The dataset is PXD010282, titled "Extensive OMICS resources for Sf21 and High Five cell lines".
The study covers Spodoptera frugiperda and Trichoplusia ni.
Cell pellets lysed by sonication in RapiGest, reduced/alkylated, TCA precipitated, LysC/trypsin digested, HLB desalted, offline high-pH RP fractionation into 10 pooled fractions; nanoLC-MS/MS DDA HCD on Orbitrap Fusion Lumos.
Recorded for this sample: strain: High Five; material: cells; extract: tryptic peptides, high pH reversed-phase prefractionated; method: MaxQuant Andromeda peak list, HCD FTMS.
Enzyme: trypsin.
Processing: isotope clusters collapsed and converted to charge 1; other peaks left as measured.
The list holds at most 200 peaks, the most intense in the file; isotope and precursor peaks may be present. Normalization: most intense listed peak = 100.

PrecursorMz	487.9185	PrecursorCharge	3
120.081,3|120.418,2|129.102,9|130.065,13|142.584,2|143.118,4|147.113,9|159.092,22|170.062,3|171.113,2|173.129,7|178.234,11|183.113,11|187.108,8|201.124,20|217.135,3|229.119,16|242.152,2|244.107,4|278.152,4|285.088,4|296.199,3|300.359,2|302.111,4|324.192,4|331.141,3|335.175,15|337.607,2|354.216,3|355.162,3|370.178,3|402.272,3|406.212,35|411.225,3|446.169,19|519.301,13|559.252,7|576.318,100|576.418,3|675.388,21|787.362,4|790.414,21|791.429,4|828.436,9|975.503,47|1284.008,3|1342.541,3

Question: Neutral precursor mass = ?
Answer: M = (m/z − 1.00728) × 3 = 1460.734 Da.

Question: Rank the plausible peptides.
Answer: EVISGWDVGIAGMK
P(correct): 99%

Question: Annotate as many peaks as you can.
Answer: 576.318: y6, 406.212: y4, 159.092: immonium W, 675.388: y7, 790.414: y8, 201.124: a2, 446.169: internal-SGWD, 229.119: b2, 335.175: y3, 519.301: y5, 147.113: y1, 129.102: y1-H2O, 787.362: b7, 302.111: internal-WD, 278.152: y2, 244.107: internal-GW, 324.192: b3-H2O, 143.118: internal-GI-CO, 411.225: b4-H2O, 331.141: internal-SGW, 171.113: internal-GI, 242.152: internal-GIA

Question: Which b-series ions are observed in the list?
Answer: b2 and b7.

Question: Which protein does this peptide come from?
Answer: 46 kDa FK506-binding nuclear protein (FKBP46, Q26486, Spodoptera frugiperda), residues 359 to 372; the same sequence is also encoded elsewhere (other genes: 4).